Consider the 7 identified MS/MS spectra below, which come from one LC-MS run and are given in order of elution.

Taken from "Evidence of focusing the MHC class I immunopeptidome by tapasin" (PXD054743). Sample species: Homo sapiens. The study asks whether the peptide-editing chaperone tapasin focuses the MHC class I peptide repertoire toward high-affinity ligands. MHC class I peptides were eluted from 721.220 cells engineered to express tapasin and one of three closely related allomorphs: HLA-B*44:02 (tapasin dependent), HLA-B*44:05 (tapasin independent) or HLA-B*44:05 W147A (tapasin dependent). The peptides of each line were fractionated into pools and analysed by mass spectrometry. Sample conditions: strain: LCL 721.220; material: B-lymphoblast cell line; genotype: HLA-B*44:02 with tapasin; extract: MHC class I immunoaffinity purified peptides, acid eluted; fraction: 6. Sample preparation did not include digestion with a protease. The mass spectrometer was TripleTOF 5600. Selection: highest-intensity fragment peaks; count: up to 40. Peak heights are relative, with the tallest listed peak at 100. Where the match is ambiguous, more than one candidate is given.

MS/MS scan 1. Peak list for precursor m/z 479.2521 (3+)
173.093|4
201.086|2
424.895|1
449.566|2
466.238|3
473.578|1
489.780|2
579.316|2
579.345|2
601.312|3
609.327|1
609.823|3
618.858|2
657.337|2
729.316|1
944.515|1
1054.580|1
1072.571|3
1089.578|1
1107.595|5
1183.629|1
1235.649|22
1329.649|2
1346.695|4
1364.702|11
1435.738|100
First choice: AEQERDKLQRY
Match probability: 99%
Calculated monoisotopic mass: 1434.7215 Da; From protein: Outer kinetochore KNL1 complex subunit ZWINT (ZWINT, O95229); Residues: 199-209; Organism: Homo sapiens; Observed mass: 1434.734 Da
Peak annotations:
466.238  y3+
579.316  y4+
489.780  y7++
1107.595  y8+
1235.649  y9+
1364.702  y10+
201.086  b2+
729.316  b6+
1089.578  y8-H2O+
609.327  y9-H2O++
609.823  y9-NH3++
1346.695  y10-H2O+
173.093  a2+
473.578  p-NH3+++
1435.738  p+

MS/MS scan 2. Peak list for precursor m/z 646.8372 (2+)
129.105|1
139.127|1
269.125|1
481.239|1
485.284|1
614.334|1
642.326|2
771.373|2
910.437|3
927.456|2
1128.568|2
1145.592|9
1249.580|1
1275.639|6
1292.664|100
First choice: REQVEERLSF
Match probability: 90%
Calculated monoisotopic mass: 1291.6521 Da; From protein: Nucleolar protein 56 (NOP56, O00567); Residues: 398-407; Organism: Homo sapiens; Observed mass: 1291.660 Da
Peak annotations:
642.326  b5+
771.373  b6+
927.456  b7+
269.125  b2-NH3+
910.437  b7-NH3+
1292.664  p+

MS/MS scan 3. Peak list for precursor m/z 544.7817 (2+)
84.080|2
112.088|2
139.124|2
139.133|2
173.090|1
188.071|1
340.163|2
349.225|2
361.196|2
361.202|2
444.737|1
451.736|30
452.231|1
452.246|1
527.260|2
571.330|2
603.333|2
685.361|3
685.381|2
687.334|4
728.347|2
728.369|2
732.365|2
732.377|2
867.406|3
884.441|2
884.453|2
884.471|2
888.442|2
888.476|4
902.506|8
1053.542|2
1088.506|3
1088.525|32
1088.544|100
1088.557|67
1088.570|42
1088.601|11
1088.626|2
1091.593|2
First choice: AERELERW
Match probability: 90%
Calculated monoisotopic mass: 1087.5411 Da; From protein: Plectin (PLEC, Q15149); Residues: 1764-1771; Organism: Homo sapiens; Observed mass: 1087.549 Da
Peak annotations:
361.196  y2+
603.333  y4+
732.365  y5+
888.476  y6+
444.737  y6++
728.347  b6+
884.453  b7+
340.163  b3-NH3+
173.090  a2+
1088.544  p+
112.088  immonium R-NH3

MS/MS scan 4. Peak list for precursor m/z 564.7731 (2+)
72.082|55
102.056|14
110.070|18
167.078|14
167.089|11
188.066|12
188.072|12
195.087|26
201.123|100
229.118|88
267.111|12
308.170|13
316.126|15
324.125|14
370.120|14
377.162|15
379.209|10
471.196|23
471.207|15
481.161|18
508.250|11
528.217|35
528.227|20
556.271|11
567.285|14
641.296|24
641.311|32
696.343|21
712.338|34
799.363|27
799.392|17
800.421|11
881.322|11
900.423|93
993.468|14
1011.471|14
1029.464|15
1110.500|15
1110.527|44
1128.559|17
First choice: VETSALGHEW
Match probability: 99%
Calculated monoisotopic mass: 1127.5247 Da; From protein: Pericentrin (PCNT, O95613); Residues: 626-635; Organism: Homo sapiens; Observed mass: 1127.532 Da
Peak annotations:
471.196  y3+
528.217  y4+
641.311  y5+
712.338  y6+
799.363  y7+
900.423  y8+
1029.464  y9+
229.118  b2+
316.126  y2-H2O+
201.123  a2+
195.087  int GH
308.170  int LGH
379.209  int ALGH
72.082  immonium V
102.056  immonium E
110.070  immonium H

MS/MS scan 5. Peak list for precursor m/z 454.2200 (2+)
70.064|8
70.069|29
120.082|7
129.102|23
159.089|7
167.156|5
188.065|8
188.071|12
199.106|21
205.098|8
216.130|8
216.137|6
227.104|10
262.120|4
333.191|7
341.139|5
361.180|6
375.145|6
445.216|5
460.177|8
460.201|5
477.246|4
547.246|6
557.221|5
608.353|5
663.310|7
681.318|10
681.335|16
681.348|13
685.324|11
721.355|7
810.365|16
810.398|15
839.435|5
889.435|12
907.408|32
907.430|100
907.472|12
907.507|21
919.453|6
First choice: PEGGFSKW
Match probability: 99%
Calculated monoisotopic mass: 906.4236 Da; From protein: Liprin-beta-2 (PPFIBP2, Q8ND30); Residues: 335-342; Organism: Homo sapiens; Observed mass: 906.425 Da
Peak annotations:
205.098  y1+
333.191  y2+
681.335  y6+
810.365  y7+
227.104  b2+
341.139  b4+
685.324  b7-H2O+
199.106  a2+
445.216  p-H2O++
907.430  p+
262.120  int GGF
70.064  immonium P
120.082  immonium F
159.089  immonium W

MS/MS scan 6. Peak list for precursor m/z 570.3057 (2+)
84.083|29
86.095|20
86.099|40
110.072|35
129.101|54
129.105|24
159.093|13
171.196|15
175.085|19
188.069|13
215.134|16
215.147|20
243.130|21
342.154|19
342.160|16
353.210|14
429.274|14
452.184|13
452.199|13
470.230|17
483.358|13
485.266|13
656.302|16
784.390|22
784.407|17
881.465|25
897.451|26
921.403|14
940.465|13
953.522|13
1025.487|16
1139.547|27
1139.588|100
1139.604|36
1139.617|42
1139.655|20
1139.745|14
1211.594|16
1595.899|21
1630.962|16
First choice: LELKWQHW
Match probability: 98%
Calculated monoisotopic mass: 1138.5924 Da; From protein: Nuclear pore complex protein Nup85 (NUP85, Q9BW27); Residues: 254-261; Organism: Homo sapiens; Observed mass: 1138.597 Da
Peak annotations:
342.154  y2+
656.302  y4+
784.390  y5+
243.130  b2+
1139.604  p+
86.095  immonium L/I
110.072  immonium H
159.093  immonium W

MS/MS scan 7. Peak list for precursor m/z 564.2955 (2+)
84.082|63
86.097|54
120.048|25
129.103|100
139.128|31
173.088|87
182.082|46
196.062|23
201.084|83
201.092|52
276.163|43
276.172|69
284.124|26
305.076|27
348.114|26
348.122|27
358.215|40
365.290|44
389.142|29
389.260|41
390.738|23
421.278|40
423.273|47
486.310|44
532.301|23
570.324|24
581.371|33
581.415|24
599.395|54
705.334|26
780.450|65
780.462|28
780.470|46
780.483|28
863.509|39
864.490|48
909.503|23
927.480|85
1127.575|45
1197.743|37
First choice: AEM[Oxidation]PLFKLY
Match probability: 99%
Calculated monoisotopic mass: 1126.5733 Da; From protein: Protein GPR108 (GPR108, Q9NPR9); Residues: 256-264; Organism: Homo sapiens; Observed mass: 1126.576 Da
Peak annotations:
182.082  y1+
570.324  y4+
780.462  y6+
390.738  y6++
201.084  b2+
348.122  b3+
705.334  b6+
284.124  b3-CH4SO+
1127.575  p+
84.082  immonium K-NH3
86.097  immonium L/I